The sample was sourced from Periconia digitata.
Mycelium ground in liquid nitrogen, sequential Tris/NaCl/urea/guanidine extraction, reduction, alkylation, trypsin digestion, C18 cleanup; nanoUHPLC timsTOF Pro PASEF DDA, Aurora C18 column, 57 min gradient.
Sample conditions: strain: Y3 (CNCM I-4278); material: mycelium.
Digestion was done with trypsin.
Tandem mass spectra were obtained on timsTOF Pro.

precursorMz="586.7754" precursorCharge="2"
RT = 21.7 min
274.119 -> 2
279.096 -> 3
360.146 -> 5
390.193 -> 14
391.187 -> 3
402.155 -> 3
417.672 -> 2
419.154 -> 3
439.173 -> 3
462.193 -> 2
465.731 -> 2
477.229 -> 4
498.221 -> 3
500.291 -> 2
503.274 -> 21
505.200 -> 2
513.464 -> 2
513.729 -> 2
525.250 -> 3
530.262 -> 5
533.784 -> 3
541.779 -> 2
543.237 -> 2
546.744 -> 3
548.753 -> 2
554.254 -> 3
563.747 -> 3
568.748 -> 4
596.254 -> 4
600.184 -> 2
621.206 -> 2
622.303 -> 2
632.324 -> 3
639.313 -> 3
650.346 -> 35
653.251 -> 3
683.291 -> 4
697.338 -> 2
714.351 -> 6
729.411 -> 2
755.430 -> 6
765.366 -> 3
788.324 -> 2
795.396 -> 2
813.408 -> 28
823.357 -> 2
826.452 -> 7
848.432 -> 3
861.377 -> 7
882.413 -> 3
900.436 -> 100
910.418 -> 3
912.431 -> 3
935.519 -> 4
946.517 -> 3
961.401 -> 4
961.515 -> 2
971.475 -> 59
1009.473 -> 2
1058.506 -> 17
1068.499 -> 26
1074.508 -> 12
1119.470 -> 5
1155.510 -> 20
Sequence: NSASYFLGDAK
Reliability: 99%
Mods: none | Elemental formula: C52H77N13O18 | Mass error: -12.5 ppm | Bond coverage: 7 of 10 | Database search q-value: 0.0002 | Protein's organism: Periconia digitata
Ion assignments:
390.193 → y4+
503.274 → y5+
650.346 → y6+
813.408 → y7+
900.436 → y8+
971.475 → y9+
1058.506 → y10+
360.146 → b4+
632.324 → y6-H2O+
795.396 → y7-H2O+
882.413 → y8-H2O+
477.229 → y9-H2O++
505.200 → b5-H2O+
653.251 → b6-NH3+
823.357 → b8-NH3+